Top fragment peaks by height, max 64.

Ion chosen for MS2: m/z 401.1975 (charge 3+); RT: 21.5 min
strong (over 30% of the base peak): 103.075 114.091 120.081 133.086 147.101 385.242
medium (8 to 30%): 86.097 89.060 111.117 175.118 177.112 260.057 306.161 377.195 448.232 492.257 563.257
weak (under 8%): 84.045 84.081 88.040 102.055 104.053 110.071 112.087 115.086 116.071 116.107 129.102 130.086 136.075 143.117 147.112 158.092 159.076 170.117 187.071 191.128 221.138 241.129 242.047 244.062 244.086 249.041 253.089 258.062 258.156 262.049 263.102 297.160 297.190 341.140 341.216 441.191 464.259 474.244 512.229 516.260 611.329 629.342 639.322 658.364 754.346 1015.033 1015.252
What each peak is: 175.118 y1 +R, 306.161 y2 +M, 377.195 y3 +A, 448.232 y4 +A, 563.257 y5 +D, 258.156 b2 +TR, 492.257 b4 +FS, 639.322 b5 +F, 754.346 b6 +D, 158.092 y1-NH3, 241.129 b2-NH3, 474.244 b4-H2O, 464.259 a4, 611.329 a5, 88.040 imm(D), 104.053 imm(M), 112.087 imm(R-NH3), 120.081 imm(F)
Match: TRFSFDAAMR
Probability correct: 0.99
Calculated mass: 1200.5710 Da
Error: -0.3 ppm
Intensity explained: 24%
Bond coverage: 7 of 9
Protein match: Ornithine carbamoyltransferase (argF, Q9A653)
Location: 62-71
Taxon: Caulobacter vibrioides
Precursor neutral mass: 1200.571 Da
Order not fixed by the main ion series: T1-R2, F3-S4

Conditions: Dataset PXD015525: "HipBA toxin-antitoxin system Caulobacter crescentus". The sample under study is from Caulobacter vibrioides NA1000. Protease used: trypsin. Data were collected with HCD fragmentation on Q Exactive.